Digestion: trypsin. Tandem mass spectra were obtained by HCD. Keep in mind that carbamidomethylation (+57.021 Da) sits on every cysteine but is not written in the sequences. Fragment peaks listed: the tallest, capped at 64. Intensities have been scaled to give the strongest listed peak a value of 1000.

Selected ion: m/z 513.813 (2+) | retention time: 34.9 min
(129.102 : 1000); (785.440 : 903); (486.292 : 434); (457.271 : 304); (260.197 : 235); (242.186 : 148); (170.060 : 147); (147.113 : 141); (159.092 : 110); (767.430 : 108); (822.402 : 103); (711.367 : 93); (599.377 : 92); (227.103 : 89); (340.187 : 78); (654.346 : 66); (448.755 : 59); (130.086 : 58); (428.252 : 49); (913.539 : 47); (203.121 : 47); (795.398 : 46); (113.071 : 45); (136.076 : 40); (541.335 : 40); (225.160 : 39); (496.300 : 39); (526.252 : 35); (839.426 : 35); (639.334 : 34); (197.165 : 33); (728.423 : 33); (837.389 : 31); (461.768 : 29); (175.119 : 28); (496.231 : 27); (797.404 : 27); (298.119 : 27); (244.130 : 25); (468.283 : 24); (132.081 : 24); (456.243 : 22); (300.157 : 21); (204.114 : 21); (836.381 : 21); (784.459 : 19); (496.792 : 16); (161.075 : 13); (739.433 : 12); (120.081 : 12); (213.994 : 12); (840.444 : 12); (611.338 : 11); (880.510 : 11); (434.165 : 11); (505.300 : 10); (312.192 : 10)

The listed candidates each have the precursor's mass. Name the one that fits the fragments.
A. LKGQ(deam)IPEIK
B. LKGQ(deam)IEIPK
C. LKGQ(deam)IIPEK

Answer: A
Matched ions (b and y): 13 for A, 11 for B and 11 for C.

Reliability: near certain, 99%
Ion assignments: y1 = 147.113, y2 = 260.197, y4 = 486.292, y5 = 599.377, y6 = 728.423, y7 = 785.440, y8 = 913.539, y8 2+ = 457.271, b2 = 242.186, b4 = 428.252, b5 = 541.335, b7 = 767.430, b8 = 880.510, y1-H2O = 129.102, y1-NH3 = 130.086, y4-H2O = 468.283, y8-NH3 2+ = 448.755, b2-NH3 = 225.160, a7 = 739.433, prec-NH3 2+ = 505.300, int(PE) = 227.103, int(GQ(deam)I) = 300.157, int(Q(deam)IP) = 340.187